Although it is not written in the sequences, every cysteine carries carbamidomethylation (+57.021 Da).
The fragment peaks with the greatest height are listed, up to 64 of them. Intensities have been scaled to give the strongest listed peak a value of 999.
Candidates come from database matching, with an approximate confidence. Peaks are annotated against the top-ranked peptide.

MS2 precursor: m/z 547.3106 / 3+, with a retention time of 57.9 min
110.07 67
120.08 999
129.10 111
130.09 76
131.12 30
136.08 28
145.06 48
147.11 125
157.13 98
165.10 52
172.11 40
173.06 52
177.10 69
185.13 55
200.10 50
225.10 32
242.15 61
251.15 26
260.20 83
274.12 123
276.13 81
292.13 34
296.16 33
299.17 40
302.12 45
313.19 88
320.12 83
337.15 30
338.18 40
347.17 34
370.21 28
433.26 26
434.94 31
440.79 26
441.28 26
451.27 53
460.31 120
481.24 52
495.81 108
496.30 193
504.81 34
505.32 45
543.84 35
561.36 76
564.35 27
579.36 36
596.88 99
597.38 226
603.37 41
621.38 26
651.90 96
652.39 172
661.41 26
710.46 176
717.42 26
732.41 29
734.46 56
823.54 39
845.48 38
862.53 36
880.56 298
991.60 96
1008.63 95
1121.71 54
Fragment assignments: [(147.11, "y1"), (260.20, "y2"), (460.31, "y4"), (597.38, "y5"), (710.46, "y6"), (823.54, "y7"), (880.56, "y8"), (440.79, "y8^2"), (1008.63, "y9"), (504.81, "y9^2"), (1121.71, "y10"), (561.36, "y10^2"), (596.88, "y11^2"), (173.06, "b2"), (320.12, "b3"), (129.10, "y1-H2O"), (130.09, "y1-NH3"), (579.36, "y5-H2O"), (991.60, "y9-NH3"), (495.81, "y9-H2O^2"), (496.30, "y9-NH3^2"), (651.90, "y12-H2O^2"), (652.39, "y12-NH3^2"), (302.12, "b3-H2O"), (145.06, "a2"), (292.13, "a3"), (157.13, "AL-CO internal"), (172.11, "QA-CO internal"), (185.13, "AL internal"), (200.10, "QA internal"), (225.10, "HS internal"), (242.15, "LQ internal"), (251.15, "IH internal"), (276.13, "FQ internal"), (299.17, "LQG internal"), (313.19, "QAL internal"), (338.18, "IHS internal"), (347.17, "FQA internal"), (370.21, "ALQG internal"), (451.27, "IIHS internal"), (110.07, "immonium H"), (120.08, "immonium F"), (441.28, "y8^2 iso1")]
Ranking:
- DGFQALQGIIHSILK: confident
Modified residues: none
Formula: C75H122N20O21
Calculated monoisotopic mass: 1638.9093 Da
Intensity explained: 84%
Backbone bonds with an ion: 12 of 14
From protein: Anthrax toxin receptor 1 (ANTXR1, Q9H6X2)
Residues: 203-217
Organism: Homo sapiens
Precursor neutral mass: 1638.910 Da
Order taken from the database: D1-G2, S12-I13

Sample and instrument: Organism: Homo sapiens. Fragmentation was carried out by HCD.